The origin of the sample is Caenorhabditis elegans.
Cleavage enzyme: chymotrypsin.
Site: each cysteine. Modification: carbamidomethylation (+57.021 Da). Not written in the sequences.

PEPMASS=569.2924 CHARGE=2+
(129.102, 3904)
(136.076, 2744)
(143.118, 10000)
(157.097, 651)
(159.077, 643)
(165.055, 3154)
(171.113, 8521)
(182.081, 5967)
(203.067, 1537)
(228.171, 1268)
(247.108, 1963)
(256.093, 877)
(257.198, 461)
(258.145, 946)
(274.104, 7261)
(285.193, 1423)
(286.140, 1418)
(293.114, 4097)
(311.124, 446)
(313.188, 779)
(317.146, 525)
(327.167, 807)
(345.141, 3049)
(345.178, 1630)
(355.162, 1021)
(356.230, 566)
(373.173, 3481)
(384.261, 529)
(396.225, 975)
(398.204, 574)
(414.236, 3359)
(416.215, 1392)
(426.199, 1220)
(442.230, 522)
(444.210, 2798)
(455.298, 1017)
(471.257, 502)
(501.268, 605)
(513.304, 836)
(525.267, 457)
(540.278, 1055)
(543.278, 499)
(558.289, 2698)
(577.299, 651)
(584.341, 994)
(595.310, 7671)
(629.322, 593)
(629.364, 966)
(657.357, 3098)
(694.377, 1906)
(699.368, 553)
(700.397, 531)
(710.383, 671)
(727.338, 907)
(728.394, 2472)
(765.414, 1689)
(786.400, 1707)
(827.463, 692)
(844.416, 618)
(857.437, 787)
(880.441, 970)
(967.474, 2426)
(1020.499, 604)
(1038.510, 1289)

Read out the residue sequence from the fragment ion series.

The precursor's neutral mass is 1136.570 Da, given m/z 569.2924 and charge 2+.

y series (read from the C-terminus; start 19.018, water plus a proton):
y1 182.081: +163.063 = Y
y2 311.124: +129.043 = E
y(n) 595.310: +284.186 = tentatively K + R, order unknown
y(n) 694.377: +99.067 = V
y(n) 765.414: +71.037 = A
y(n) 880.441: +115.027 = D
y(n) 967.474: +87.033 = S
y(n) 1038.510: +71.036 = A
Subtracting the last y ion from MH+: 99.07 = V

b series, read from the N-terminus, beginning at a proton (1.007):
b2 171.113: +170.106 = tentatively A + V, or G + L/I, order unknown
b3 258.145: +87.032 = S
b4 373.173: +115.028 = D
b5 444.210: +71.037 = A
b6 543.278: +99.068 = V
b8 728.394: +185.116 = tentatively G + K, order unknown
b9 827.463: +99.069 = V
Gap between the last b ion and the whole peptide (MH+, less water): 292.10 = tentatively E + Y, order unknown

The steps fix VASDAV(185.116 Da)VEY, where a mass stands for residues that they leave open.

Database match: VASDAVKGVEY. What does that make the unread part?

185.116: KG, 185.116 by calculation
The peptide's calculated mass is 1136.571 Da.

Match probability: 0.99
What each peak is:
129.10 int(GV-CO)
136.08 Imm-Y
143.12 a2
157.10 int(GV)
159.08 int(AS)
171.11 b2
182.08 y1
203.07 int(SD)
228.17 int(VK)
256.09 int(ASD-H2O)
258.15 b3
274.10 int(ASD)
285.19 int(VKG)
286.14 int(DAV)
293.11 y2-H2O
311.12 y2
345.14 int(ASDA)
345.18 a4
355.16 b4-H2O
356.23 int(AVKG)
373.17 b4
384.26 int(VKGV)
414.24 b9++
416.22 a5
426.20 b5-H2O
444.21 b5
525.27 b6-H2O
543.28 b6
577.30 y5-H2O
595.31 y5
694.38 y6
700.40 a8
710.38 b8-H2O
728.39 b8
765.41 y7
827.46 b9
880.44 y8
967.47 y9
1020.50 y10-H2O
1038.51 y10